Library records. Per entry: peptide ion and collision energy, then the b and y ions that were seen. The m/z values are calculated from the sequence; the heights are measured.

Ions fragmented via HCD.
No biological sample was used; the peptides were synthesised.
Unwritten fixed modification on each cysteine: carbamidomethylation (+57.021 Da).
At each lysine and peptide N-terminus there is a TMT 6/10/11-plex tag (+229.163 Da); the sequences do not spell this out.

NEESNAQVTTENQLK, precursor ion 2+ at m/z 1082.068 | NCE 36
376.28 | 100% y1; 731.46 | 43% y4; 602.30 | 41% b3; 473.26 | 35% b2;
803.37 | 35% b5; 1002.47 | 35% b7; 1101.54 | 31% b8; 1062.60 | 30% y7;
874.41 | 26% b6; 961.55 | 22% y6; 617.42 | 20% y3; 344.21 | 17% b1;
489.36 | 17% y2; 860.50 | 17% y5; 1161.67 | 15% y8

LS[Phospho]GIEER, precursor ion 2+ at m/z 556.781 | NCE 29
304.16 | 100% y2; 603.31 | 48% y5; 175.12 | 44% y1; 809.40 | 31% b5;
433.20 | 17% y3; 510.25 | 16% b2; 343.25 | 14% b1; 680.36 | 14% b4;
938.44 | 14% b6

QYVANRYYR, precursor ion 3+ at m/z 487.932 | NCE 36
521.29 | 100% b2; 358.23 | 77% b1; 175.12 | 72% y1; 620.36 | 35% b3;
501.25 | 23% y3; 481.27 | 20% b6 2+; 644.34 | 18% b8 2+; 338.18 | 16% y2;
552.78 | 16% y8 2+; 691.40 | 14% b4; 562.81 | 6% b7 2+; 805.44 | 6% b5;
1104.56 | 5% y8; 329.18 | 4% y4 2+; 421.72 | 4% y6 2+; 471.25 | 4% y7 2+;
386.20 | 3% y5 2+; 842.43 | 3% y6; 941.50 | 3% y7